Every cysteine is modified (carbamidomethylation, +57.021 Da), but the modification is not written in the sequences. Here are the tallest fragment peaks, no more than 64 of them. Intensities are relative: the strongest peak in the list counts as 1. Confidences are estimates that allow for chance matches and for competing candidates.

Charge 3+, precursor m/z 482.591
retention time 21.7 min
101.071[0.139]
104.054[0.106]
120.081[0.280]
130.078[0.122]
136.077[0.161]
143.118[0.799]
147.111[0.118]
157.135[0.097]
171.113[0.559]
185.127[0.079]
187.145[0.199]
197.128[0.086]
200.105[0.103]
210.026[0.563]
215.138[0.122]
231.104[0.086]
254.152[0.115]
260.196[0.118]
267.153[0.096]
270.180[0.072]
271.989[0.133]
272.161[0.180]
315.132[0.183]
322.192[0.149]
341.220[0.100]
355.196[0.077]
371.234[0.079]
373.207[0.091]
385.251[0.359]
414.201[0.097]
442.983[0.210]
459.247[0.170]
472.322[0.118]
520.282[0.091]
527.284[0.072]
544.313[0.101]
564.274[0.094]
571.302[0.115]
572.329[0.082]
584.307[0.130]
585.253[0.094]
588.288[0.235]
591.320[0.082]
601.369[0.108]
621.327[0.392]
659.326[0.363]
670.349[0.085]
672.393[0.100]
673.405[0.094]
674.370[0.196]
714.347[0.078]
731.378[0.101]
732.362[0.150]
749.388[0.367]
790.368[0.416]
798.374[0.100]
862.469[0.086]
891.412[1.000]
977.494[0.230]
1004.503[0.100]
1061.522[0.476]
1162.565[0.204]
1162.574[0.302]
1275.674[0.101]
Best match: GIVAQDLQTMEIK, confident
Elemental formula: C62H108N16O21S
Theoretical neutral mass: 1444.7596 Da
Matched intensity: 33%
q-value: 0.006
Order taken from the database: G1-I2, M10-E11
Fragment matches:
| m/z | ion |
|---|---|
| 143.118 | a2 |
| 171.113 | b2 |
| 621.327 | y5 |
| 749.388 | y6 |
| 977.494 | y8 |
| 315.132 | int(AQD) |
| 732.362 | y6-NH3 |
| 101.071 | imm Q |
| 584.307 | b6 |
| 147.111 | y1 |
| 260.196 | y2 |
| 104.054 | imm M |
| 1275.674 | y11 |
| 731.378 | y6-H2O |
| 341.220 | b4 |
| 414.201 | int(VAQD) |
| 520.282 | y4 |
| 862.469 | y7 |
| 371.234 | y3-H2O |
| 270.180 | b3 |

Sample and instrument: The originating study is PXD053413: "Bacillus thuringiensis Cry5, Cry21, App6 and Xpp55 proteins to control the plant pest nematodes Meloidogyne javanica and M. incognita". Source species: Bacillus thuringiensis. enzyme=trypsin. The peptides were measured on TripleTOF 6600.